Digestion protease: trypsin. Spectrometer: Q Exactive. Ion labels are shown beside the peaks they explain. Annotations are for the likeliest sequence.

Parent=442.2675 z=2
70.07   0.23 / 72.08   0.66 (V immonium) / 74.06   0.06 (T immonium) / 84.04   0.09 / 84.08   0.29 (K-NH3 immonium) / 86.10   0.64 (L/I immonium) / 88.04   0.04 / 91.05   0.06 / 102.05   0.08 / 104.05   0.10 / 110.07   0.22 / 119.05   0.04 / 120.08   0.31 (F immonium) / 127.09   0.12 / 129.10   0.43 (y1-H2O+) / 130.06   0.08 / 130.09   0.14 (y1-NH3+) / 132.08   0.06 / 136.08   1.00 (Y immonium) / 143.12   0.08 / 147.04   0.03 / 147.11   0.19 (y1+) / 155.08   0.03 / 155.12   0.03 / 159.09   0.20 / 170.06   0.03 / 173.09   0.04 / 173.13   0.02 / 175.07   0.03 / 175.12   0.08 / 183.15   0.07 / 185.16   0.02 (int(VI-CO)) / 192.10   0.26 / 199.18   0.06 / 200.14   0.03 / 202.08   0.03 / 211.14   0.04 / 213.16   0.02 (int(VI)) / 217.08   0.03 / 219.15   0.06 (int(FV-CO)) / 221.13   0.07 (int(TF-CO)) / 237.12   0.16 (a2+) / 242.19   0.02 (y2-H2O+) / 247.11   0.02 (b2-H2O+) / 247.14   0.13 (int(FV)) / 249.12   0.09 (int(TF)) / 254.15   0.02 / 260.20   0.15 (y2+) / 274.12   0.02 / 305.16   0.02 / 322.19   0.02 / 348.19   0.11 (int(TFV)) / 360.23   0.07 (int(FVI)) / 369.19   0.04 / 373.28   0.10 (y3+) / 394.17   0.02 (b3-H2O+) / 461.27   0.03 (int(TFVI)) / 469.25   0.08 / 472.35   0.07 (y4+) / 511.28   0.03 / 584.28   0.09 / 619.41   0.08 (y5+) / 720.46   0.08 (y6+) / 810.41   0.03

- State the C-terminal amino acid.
  It is lysine (K).

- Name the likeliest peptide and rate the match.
  YTFVILK (confidence 0.99)

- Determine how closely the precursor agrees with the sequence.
  m/z calculated: 442.2680. Resulting error: -1.2 ppm.

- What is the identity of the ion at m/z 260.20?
  The peak at m/z 260.20 comes from y2+, that is, the last 2 residues (LK), charge 1+.

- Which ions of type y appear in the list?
  y1, y2, y3, y4, y5 and y6.